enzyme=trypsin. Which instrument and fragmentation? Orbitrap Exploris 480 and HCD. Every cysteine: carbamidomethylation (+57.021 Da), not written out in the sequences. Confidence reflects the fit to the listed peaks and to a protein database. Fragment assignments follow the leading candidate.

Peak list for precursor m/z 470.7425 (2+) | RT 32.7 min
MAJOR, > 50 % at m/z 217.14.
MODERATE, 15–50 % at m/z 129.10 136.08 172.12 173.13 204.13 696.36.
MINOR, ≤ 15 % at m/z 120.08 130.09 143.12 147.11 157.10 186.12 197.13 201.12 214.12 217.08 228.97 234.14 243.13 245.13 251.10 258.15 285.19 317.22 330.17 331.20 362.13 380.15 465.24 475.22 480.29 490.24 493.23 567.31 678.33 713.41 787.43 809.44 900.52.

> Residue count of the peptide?
Peptide length = 8 residues.

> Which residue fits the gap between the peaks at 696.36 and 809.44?
Gap 113.08: leucine or isoleucine (L/I), residue mass 113.08.

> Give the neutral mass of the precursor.
Multiplying (m/z − 1.00728) by 2 gives a neutral mass of 939.470 Da.

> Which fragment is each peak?
m/z 129.10: y1-18
m/z 130.09: y1-17
m/z 136.08: imm. Y
m/z 147.11: y1
m/z 186.12: y2-18
m/z 204.13: y2
m/z 217.08: ES internal
m/z 217.14: a2
m/z 243.13: IE internal
m/z 245.13: b2
m/z 251.10: SY internal
m/z 317.22: y3
m/z 330.17: IES internal
m/z 362.13: ESY-18 internal
m/z 380.15: ESY internal
m/z 493.23: IESY internal
m/z 567.31: y5
m/z 696.36: y6
m/z 809.44: y7

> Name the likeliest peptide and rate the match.
1. MIESYIGK: confident, 99%
Probably mixed in: TVGVGVINDVKPSK, 3+, precursor 471.61. Ions: b2 201.12, y2 234.14, b3 258.15, y3 331.20, y7 787.43, y8 900.52